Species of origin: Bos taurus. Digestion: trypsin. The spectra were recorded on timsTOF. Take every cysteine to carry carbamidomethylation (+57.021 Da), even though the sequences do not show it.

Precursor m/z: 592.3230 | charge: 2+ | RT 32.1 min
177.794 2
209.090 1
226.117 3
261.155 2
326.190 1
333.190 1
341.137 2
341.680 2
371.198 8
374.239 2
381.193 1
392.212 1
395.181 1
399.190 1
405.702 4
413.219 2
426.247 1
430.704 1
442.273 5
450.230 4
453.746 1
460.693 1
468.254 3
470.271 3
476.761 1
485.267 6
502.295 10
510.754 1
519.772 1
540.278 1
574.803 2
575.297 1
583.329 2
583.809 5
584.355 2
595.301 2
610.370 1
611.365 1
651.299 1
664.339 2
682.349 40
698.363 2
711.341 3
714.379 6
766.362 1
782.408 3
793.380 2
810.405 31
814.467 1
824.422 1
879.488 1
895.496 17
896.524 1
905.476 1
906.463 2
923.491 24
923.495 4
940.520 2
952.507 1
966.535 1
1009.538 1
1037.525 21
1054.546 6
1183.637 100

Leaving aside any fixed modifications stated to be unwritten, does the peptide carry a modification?
Nope.

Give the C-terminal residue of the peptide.
Lysine, K.

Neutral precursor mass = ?
The expression (m/z − 1.00728) × 2 evaluates to 1182.631 Da.

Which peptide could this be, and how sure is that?
VDRVPDQLNK
Chance of being right: 0.99
Other contenders: none close

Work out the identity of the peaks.
y2+ 261.155
b6++ 341.680
b3+ 371.198
y3+ 374.239
b7++ 405.702
a4+ 442.273
b8-NH3++ 453.746
int. DRVP 468.254
b4+ 470.271
y8-NH3++ 476.761
y4-NH3+ 485.267
y4+ 502.295
b9-NH3++ 510.754
precursor-H2O++ 583.329
precursor-NH3++ 583.809
b6-H2O+ 664.339
b6+ 682.349
y6+ 714.379
a7+ 782.408
b7-NH3+ 793.380
b7+ 810.405
a8+ 895.496
b8-H2O+ 905.476
b8-NH3+ 906.463
b8+ 923.495
y8-NH3+ 952.507
a9+ 1009.538
b9+ 1037.525
precursor+ 1183.637